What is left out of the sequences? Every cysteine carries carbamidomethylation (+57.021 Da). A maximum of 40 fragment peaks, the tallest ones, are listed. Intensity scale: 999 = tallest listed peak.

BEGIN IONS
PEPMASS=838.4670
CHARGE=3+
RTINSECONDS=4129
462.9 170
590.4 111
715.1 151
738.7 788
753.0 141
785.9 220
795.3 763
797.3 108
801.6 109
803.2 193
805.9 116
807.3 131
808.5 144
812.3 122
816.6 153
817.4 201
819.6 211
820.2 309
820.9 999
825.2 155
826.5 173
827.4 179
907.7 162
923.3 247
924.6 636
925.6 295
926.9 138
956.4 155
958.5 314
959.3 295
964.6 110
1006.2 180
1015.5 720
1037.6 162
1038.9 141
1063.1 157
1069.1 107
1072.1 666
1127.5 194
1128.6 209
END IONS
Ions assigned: 827.4 = y8, 924.6 = y9, 462.9 = y9^2+, 1037.6 = y10, 797.3 = y15^2+, 1015.5 = y19^2+, 1072.1 = y20^2+, 1128.6 = y21^2+, 753.0 = y21^3+, 785.9 = y22^3+, 819.6 = y23^3+, 738.7 = b14^2+, 795.3 = b15^2+, 956.4 = b19^2+, 1006.2 = b20^2+, 1127.5 = b22^2+, 925.6 = y9 13C
Interpretation: GTVIIIAN(+0.98)HGDRIDIPPGAVLENK - 80%
Observed mass: 2512.379 Da

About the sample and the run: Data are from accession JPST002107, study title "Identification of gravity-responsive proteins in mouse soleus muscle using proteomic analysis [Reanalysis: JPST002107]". The sample originates from Mus musculus. enzyme=trypsin. MS instrument: LTQ Orbitrap Elite | fragmentation: CID. Low-resolution MS/MS; allow 0.5 m/z on fragment masses.